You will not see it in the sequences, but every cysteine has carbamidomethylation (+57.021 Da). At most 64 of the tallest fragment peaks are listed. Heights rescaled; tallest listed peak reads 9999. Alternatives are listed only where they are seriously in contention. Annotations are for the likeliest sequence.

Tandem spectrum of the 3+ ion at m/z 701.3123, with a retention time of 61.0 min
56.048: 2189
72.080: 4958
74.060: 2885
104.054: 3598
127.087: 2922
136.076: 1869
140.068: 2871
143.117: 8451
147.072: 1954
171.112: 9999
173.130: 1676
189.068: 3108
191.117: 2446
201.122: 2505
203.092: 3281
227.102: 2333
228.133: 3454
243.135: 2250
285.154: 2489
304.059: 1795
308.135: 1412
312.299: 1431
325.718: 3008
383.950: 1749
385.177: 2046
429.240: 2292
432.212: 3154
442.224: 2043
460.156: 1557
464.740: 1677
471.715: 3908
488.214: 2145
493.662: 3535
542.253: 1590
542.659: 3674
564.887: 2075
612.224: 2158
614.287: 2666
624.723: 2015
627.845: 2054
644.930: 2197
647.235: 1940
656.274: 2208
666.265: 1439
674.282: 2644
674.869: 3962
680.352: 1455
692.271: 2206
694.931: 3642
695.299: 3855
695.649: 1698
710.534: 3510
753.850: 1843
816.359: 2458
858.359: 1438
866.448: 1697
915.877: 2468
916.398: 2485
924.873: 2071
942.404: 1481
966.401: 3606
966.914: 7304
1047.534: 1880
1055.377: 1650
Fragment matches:
b2	171.112
a2	143.117
Imm-V	72.080
precursor-H2O 3+	695.299
y17 2+	966.401
Imm-M	104.054
Imm-T	74.060
y16 2+	915.877
b10	1047.534
Imm-Y	136.076
b9-H2O	866.448
y9	1055.377
y11 2+	666.265
Candidate: AVTGAFSHLYSGMNDTDCR (prob. 60%)
Observed mass: 2100.915 Da

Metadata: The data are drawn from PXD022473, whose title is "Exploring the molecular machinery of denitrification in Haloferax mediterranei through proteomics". Derived from Haloferax mediterranei ATCC 33500. Conditions of this sample: strain: R-4 (ATCC 33500); material: membrane fraction (detergent micelles); genotype: wild type; treatment: anaerobic with 50 mM nitrate (denitrifying); time: 6 days anaerobic incubation; medium: 20% salt water with 0.5% yeast extract; extract: Triton X-100 solubilised membrane proteins; method: reversed-phase peptide LC, positive ESI QTOF, Auto MS/MS. Proteolysis was carried out with trypsin. For these spectra the fragmentation method was CID.